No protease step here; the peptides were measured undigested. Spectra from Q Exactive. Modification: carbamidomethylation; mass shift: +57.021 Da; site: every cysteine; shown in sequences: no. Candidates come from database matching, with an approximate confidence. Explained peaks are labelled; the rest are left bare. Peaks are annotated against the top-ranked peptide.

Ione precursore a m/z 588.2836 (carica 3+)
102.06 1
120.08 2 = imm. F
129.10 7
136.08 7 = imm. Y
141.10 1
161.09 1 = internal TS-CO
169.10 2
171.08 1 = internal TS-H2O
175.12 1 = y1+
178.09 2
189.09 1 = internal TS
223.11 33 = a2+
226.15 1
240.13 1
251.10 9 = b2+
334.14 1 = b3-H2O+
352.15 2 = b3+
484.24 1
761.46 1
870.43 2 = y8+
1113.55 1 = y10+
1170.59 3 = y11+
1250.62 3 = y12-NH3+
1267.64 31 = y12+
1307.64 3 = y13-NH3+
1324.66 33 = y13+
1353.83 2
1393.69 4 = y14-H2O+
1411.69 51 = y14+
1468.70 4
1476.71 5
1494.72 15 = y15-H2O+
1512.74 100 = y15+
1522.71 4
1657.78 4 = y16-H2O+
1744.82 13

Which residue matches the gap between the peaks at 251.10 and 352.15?
Here the gap is 101.05, a match for threonine (T) with its residue mass of 101.05.

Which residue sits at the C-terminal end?
That is arginine (R).

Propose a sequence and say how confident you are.
- SYTSGPGSRISSSSFSR (0.99)